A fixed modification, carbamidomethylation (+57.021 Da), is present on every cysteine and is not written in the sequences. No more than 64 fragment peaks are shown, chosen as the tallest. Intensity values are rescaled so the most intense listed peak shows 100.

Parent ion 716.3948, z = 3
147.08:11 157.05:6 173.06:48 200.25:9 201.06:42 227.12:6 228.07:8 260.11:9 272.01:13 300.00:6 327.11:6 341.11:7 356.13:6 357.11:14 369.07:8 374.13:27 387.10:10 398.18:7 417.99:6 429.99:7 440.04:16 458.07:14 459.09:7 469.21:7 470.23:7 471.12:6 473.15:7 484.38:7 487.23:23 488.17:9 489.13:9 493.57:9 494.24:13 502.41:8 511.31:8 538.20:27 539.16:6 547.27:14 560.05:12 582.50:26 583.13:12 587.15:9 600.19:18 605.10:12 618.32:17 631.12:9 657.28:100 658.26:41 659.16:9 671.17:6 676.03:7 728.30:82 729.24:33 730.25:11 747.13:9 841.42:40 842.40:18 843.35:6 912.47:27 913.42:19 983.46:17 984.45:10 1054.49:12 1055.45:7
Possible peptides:
1. SLADAFAASTSAAAAIAGLINLK (99%)
Chemical formula: C95H159N25O31
Error: -0.4 ppm
Bond coverage: 17 of 22
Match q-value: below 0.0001
Matched peaks: y6 (657.28); y7 (728.30); a2 (173.06); b2 (201.06); y6 iso1 (658.26); y8 (841.42); y7 iso1 (729.24); y9 (912.47); y3 (374.13); b12-H2O++ (538.20); b13++ (582.50); y4 (487.23); y9 iso1 (913.42); y8 iso1 (842.40); y5 (600.19); y10 (983.46); b14++ (618.32); b5-H2O (440.04); b12++ (547.27); b5 (458.07); y3-NH3 (357.11); b3 (272.01); b6 (605.10); y11 (1054.49); y1 (147.08); y10 iso1 (984.45); b4 (387.10); y4 iso1 (488.17); y2 (260.11); b8 (747.13); b6-H2O (587.15); b4-H2O (369.07); y4-H2O (469.21); y11 iso1 (1055.45); y3-H2O (356.13)

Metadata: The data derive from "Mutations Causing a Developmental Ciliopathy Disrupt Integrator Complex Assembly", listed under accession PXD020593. Organisms in this study: Drosophila melanogaster and Homo sapiens. The sample: strain: S2. Protease for the digest: trypsin. Mass spectrometer used: Orbitrap Fusion. The fragment scans are low resolution (about ±0.5 m/z).